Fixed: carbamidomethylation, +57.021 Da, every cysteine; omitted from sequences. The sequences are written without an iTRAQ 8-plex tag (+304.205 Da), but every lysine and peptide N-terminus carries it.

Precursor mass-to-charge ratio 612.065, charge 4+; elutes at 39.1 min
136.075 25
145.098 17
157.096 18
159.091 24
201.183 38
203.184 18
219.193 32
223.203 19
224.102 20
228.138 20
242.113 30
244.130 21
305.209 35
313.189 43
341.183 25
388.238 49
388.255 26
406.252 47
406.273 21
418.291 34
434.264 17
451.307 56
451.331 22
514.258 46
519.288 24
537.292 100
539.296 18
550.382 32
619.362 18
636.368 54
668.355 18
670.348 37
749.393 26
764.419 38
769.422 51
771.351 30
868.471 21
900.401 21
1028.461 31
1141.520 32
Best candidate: TMVQSPSGVILQEAADMHAR (90%)
Molecular formula: C96[13C]7H173N30[15N]O33S2 | Matched intensity: 44% | Backbone bonds with an ion: 9 of 19 | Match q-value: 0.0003 | Order taken from the database: S5-I10, A14-D16, M17-R20
Fragment annotation:
int(PSG-H2O)	224.102
int(PSG)	242.113
int(SGV)	244.130
intact tag	305.209
b1	406.252
y4	514.258
b2-H2O	519.288
b2	537.292
b3	636.368
y12-H2O(2+)	668.355
b4	764.419
y7	771.351
y8	900.401
y9	1028.461
y10	1141.520

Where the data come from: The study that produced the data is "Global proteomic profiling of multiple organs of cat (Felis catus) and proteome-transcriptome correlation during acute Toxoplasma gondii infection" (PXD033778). The sample was taken from Felis catus. Sample details: time: 7 days post-infection. The proteins were cleaved with trypsin. The instrument in this experiment was TripleTOF 5600.